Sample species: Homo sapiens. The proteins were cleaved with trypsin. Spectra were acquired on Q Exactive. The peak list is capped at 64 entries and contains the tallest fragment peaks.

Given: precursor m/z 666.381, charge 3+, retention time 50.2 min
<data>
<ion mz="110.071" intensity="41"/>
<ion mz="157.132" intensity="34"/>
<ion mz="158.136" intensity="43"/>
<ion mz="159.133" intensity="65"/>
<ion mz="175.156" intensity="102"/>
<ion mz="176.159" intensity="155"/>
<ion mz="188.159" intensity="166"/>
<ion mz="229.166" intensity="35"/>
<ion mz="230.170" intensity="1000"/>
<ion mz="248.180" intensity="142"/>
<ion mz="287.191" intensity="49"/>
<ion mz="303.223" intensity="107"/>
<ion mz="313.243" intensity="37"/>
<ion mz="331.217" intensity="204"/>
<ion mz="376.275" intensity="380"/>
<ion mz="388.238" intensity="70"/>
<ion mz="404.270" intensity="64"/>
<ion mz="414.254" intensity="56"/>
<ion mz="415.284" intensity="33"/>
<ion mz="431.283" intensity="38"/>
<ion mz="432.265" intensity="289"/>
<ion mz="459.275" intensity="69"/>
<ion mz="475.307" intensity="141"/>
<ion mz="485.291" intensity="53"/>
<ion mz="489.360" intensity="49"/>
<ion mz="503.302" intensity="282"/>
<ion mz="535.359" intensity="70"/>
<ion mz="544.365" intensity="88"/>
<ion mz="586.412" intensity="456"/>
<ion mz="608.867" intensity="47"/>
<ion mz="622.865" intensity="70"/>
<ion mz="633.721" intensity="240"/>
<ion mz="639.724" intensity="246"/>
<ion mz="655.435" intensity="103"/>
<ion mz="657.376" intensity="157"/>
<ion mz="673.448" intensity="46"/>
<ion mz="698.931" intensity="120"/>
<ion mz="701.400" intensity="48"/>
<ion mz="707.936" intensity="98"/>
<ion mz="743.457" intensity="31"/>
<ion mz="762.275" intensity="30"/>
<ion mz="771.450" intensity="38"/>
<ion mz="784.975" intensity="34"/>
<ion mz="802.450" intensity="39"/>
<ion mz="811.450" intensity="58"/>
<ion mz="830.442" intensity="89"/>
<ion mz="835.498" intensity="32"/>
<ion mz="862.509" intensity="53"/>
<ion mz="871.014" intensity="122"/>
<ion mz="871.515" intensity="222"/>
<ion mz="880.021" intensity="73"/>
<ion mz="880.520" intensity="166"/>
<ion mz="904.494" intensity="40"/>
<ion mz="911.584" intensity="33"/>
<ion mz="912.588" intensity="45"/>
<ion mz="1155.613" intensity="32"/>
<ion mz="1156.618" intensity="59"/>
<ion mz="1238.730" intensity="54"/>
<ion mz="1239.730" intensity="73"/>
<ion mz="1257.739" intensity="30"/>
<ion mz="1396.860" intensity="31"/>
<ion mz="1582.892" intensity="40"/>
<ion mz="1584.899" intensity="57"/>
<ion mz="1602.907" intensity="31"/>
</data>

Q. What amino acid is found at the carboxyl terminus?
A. It is lysine (K).

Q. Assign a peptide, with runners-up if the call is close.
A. [TMT6plex]-TTAPTEGK[TMT6plex]S[Phospho]PLK[TMT6plex] (99%)

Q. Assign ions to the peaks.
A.
y1: 376.275
y2: 489.360
y3: 586.412
b1: 331.217
b2: 432.265
b3: 503.302
b5: 701.400
b6: 830.442
b8^2+: 622.865
y4-98: 655.435
y6-98^2+: 535.359
y9-98: 1396.860
y9-98^2+: 698.931
y11-98^2+: 784.975
b2-18: 414.254
b3-18: 485.291
b9-98^2+: 657.376
a1: 303.223
a2: 404.270
a3: 475.307
a6: 802.450
p-98^3+: 633.721
internal GK[TMT6plex]: 415.284
cleaved tag: 230.170